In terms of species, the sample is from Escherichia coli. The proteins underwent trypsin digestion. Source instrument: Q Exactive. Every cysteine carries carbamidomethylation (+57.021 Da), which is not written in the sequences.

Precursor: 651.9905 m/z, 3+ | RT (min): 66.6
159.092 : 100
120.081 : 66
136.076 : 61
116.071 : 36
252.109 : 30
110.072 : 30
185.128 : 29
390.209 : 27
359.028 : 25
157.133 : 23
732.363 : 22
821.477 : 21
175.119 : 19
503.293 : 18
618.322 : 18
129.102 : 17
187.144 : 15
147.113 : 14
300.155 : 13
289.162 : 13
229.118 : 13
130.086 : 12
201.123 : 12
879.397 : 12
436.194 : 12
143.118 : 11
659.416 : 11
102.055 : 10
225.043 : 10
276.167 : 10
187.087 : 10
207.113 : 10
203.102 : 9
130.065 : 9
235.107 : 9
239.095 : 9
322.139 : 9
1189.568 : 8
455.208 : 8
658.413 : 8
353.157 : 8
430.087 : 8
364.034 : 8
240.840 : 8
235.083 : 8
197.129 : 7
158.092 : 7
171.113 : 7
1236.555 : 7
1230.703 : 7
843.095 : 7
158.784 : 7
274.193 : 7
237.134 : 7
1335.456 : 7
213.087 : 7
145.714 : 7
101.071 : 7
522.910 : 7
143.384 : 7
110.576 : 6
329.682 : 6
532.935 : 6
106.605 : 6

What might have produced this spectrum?
LAVGYTLDELM[Oxidation]NDITGGR
How sure: 0.99

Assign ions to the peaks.
175.119 y1 | 289.162 y3 | 390.209 y4 | 503.293 y5 | 618.322 y6 | 732.363 y7 | 879.397 y8 | 1236.555 y11 | 185.128 b2 | 158.092 y1-NH3 | 157.133 a2 | 322.139 int(GYT) | 102.055 immonium E | 136.076 immonium Y

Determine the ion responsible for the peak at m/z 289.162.
The ion y3 gives the peak at m/z 289.162; it corresponds to the last 3 residues (GGR), charge 1+.